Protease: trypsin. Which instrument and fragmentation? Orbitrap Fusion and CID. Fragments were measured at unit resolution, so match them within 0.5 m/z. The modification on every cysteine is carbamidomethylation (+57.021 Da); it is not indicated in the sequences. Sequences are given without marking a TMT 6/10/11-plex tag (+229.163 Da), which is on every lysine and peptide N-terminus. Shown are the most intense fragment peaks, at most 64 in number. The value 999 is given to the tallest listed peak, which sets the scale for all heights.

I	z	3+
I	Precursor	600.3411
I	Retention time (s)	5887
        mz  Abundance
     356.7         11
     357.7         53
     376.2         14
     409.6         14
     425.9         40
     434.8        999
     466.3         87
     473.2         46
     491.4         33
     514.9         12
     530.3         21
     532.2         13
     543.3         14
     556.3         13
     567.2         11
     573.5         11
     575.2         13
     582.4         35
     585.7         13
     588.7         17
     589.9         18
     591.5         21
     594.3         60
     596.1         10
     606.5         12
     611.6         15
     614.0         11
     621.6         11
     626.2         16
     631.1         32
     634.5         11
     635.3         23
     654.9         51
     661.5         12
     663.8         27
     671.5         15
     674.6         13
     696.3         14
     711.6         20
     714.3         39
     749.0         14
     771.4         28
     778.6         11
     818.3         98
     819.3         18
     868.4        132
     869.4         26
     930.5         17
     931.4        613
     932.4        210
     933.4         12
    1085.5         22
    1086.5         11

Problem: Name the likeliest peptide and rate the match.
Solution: {"VSCLEIPGPSGPK": "secure, 99%"}

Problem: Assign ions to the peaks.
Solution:
434.8 → y7++
931.4 → b6+
932.4 → b6+ isotope
868.4 → y7+
818.3 → b5+
466.3 → b6++
594.3 → p-H2O+++
357.7 → y5++
654.9 → b11-H2O++
473.2 → y2+
714.3 → y5+
491.4 → y8++
771.4 → y6+
663.8 → b11++
869.4 → y7+ isotope
635.3 → b10++
1085.5 → b8+
530.3 → y3+
819.3 → b5+ isotope
1086.5 → b8+ isotope

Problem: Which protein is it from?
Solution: Collagen alpha-2(VI) chain (COL6A2, P12110), residues 249 to 261.

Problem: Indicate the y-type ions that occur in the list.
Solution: y2, y3, y5, y6, y7 and y8.

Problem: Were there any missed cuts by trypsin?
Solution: No, none.

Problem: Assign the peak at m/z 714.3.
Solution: Ion: y5+. m/z: 714.3. Corresponds to the last 5 residues (PSGPK), charge 1+.